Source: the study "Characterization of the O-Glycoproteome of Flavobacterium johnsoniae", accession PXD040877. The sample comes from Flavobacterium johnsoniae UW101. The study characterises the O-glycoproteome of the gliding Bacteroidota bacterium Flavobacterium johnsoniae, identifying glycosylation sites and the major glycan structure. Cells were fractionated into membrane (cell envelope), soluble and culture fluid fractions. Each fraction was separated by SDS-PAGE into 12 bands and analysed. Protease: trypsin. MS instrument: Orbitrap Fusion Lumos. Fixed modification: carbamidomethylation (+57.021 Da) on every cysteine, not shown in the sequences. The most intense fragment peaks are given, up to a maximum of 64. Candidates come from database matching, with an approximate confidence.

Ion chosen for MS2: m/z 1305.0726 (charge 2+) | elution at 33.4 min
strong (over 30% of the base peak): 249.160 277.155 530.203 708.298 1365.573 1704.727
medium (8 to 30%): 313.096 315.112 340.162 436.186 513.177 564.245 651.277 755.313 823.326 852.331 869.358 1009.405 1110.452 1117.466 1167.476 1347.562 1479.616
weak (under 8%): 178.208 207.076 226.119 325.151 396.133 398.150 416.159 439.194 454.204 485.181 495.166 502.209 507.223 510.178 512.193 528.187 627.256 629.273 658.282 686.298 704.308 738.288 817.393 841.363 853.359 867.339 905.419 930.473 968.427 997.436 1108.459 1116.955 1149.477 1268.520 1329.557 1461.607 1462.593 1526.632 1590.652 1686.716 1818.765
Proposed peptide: YIVPGCTNPQNPTGTWDGSGACEK [confident, 99%]
Elemental formula: C110H165N31O39S2
Calculated mass: 2608.1322 Da
Mass error: -0.6 ppm
Intensity explained: 75%
Cleavages seen: 16 of 23
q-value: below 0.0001
Protein match: Chitinase ChiA (chiA, A5FB63)
Location: 333-356
Species: Flavobacterium johnsoniae
Neutral mass: 2608.131 Da
What each peak is: y13 1365.573, y7 708.298, a2 249.160, y16 1704.727, b2 277.155, int(PGCTN) 530.203, y11 1167.476, y9 1009.405, y14 1479.616, y8 823.326, y21^2 1117.466, int(PGC) 315.112, y13-H2O 1347.562, y5 564.245, y3 436.186, y10 1110.452, int(NPQ) 340.162, y6 651.277, y4 507.223, y21-H2O^2 1108.459, int(PGCT) 416.159, y16-H2O 1686.716, y12 1268.520, y15-NH3 1590.652, int(PQ) 226.119, int(NPQN) 454.204, y17 1818.765, b8 905.419, y14-NH3 1462.593, y14-H2O 1461.607, int(PGCTNP) 627.256, int(PTGTWD) 658.282